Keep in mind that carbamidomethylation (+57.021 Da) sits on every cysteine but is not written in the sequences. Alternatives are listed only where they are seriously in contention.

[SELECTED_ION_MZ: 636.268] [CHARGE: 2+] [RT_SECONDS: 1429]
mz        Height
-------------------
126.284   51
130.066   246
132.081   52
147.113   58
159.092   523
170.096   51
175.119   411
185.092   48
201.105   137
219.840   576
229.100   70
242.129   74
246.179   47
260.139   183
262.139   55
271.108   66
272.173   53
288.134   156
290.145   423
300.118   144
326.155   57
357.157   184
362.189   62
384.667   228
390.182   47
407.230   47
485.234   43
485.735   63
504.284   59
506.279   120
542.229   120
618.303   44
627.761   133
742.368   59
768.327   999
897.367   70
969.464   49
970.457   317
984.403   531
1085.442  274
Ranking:
  WTSEPEHDDR | 0.99
Molecular formula: C53H74N16O21 | Bonds covered: 7 of 9 | Protein: Cytochrome c1, heme protein, mitochondrial (Cyt-c1, Q9VRL0) | Protein positions: 257-266 | Residues whose order the peaks leave open: P5-E6, H7-D8
Ions assigned:
159.092: Imm-W
175.119: y1
260.139: a2
288.134: b2
290.145: y2
357.157: b3-H2O
384.667: y6++
542.229: y4
627.761: precursor-NH3++
768.327: y6
897.367: y7
984.403: y8
1085.442: y9

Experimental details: The material is from Drosophila melanogaster. Experimental condition: material: flight muscle. Digestion protease: trypsin. Precursors were fragmented using HCD; instrument: Q Exactive HF.